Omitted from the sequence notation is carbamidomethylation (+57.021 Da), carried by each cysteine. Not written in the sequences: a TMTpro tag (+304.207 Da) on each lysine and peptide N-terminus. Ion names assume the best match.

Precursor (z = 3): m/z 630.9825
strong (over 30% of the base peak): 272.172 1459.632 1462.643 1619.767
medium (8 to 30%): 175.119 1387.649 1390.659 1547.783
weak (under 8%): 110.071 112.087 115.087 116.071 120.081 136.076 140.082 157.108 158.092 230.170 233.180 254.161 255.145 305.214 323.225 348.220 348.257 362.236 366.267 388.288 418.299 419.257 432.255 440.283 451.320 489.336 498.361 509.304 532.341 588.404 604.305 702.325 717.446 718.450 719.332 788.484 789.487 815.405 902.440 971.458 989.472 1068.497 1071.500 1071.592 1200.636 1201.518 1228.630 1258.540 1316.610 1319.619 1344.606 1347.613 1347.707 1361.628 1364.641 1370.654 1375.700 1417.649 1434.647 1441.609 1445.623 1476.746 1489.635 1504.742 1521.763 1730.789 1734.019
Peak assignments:
ion	m/z
y1	175.119
y2	272.172
b1	362.236
b2	419.257
b9	1228.630
b10	1375.700
b11	1504.742
b12	1619.767
y1-18	157.108
y1-17	158.092
y2-18	254.161
y2-17	255.145
a9	1200.636
a10	1347.707
a11	1476.746
R-17 immonium	112.087
F immonium	120.081
intact tag	305.214
Possible identities:
1) GGPPFAFVEFEDPR, carrying a sodium ion in place of a proton (+21.982 Da) at an undetermined site, probability 0.90
Protein: Serine/arginine-rich splicing factor 1 (Srsf1, A0A8I6GMR8)

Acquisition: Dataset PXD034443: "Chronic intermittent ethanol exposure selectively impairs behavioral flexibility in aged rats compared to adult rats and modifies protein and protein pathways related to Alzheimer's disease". Species of origin: Rattus norvegicus. The sample: material: hippocampus; time: aged (70 weeks old at start); tmt mix: ethanol gavage and water gavage rats; fraction: 1. Cleavage enzyme: trypsin. Run on Q Exactive HF.